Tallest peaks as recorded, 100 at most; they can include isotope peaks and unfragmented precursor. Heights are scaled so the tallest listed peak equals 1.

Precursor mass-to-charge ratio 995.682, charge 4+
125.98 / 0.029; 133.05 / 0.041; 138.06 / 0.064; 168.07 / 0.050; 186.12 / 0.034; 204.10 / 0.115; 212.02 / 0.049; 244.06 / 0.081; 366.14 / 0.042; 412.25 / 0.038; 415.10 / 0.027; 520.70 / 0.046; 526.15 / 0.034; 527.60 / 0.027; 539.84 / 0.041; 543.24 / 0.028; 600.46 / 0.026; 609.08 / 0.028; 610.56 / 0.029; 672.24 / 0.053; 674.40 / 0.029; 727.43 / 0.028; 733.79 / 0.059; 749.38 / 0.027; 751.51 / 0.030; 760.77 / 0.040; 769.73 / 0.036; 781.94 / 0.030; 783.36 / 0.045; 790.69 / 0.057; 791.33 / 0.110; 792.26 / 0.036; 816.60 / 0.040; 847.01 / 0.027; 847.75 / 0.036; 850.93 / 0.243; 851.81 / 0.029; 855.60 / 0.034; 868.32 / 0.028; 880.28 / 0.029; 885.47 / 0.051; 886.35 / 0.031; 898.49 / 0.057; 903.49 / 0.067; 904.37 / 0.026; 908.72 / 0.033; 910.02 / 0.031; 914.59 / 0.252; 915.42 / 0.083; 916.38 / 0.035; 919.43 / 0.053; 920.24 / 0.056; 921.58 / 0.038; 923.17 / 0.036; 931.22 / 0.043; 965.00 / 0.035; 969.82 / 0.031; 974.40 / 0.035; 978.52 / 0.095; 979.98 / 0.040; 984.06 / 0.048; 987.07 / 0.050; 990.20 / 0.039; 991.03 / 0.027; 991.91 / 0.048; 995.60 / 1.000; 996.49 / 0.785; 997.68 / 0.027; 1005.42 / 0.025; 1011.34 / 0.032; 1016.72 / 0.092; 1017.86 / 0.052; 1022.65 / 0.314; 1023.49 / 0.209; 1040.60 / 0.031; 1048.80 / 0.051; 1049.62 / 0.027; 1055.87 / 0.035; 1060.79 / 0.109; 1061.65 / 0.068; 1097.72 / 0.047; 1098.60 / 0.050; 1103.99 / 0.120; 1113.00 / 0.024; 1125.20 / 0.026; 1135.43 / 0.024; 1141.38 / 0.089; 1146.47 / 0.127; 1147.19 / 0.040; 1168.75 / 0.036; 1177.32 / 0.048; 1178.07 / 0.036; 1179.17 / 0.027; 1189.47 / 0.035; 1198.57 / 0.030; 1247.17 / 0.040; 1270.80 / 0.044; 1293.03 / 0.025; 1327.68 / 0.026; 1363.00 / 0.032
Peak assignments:
674.40,y5
903.49,y7 +ND
1040.60,y8 +H
1141.38,y9 +T
1198.57,y10 +G
791.33,y14^2
855.60,y15^2 +E
984.06,y17^2 +EK
1048.80,y18^2 +E
1113.00,y19^2 +E
1270.80,y22^2 +GEE
1327.68,y23^2 +N
914.59,y24^3 +S
1022.65,y27^3 +PNI
1060.79,y28^3 +D
1146.47,y30^3 +EQ
244.06,b2 +DQ
415.10,b4 +GN
543.24,b5 +Q
672.24,b6 +E
526.15,b5-NH3
1103.99,y19-H2O^2 or y29^3
904.37,y7 M+1
Top hit: DQGNQEQDPNISNGEEEEEKEPGEVGTHNDNQERK
Estimated probability: 99%
Explained intensity: 25%; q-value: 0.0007; Neutral mass: 3978.699 Da; Order not shown by the fragments: D1-Q2, G3-N4, P9-I11, G14-E16, E19-K20, P22-V25, N29-D30, N31-K35

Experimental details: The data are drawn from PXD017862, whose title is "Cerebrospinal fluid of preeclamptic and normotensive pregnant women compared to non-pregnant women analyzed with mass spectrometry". The sample was obtained from Homo sapiens. Conditions of this sample: material: cerebrospinal fluid; clinical group: non-pregnant. Protease used: trypsin. Precursors were fragmented using HCD; instrument: Orbitrap Fusion Lumos. Expect fragment mass errors of up to 0.5 m/z.